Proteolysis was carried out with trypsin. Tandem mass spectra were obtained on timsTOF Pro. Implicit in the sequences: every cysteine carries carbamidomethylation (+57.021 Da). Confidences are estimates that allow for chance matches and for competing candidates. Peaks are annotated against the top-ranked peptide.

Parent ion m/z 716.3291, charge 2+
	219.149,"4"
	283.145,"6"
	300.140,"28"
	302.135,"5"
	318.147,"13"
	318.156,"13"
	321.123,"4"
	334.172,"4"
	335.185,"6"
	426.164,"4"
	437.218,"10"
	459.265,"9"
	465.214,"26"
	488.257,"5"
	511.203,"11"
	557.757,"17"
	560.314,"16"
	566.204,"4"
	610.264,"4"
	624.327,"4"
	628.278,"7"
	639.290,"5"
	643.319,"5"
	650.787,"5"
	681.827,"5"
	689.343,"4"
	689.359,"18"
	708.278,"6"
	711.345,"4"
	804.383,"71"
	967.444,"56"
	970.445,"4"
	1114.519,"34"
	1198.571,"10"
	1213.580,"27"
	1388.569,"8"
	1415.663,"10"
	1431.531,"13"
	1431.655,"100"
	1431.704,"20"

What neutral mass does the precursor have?
In daltons, 1430.644, from (m/z − 1.00728) × 2.

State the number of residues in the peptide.
The peptide has 13 residues.

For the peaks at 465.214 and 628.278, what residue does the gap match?
Delta = 163.064; match: tyrosine (Y) (residue mass 163.063).

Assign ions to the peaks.
459.27 is y5, 560.31 is y6, 689.36 is y7, 804.38 is y8, 967.44 is y9, 1114.52 is y10, 557.76 is y10++, 1213.58 is y11, 318.15 is b3, 465.21 is b4, 628.28 is b5, 300.14 is b3-H2O, 610.26 is b5-H2O, 437.22 is a4, 1431.66 is prec, 426.16 is internal FYD

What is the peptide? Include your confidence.
MSVFYDETGAVGR
P(correct): 99%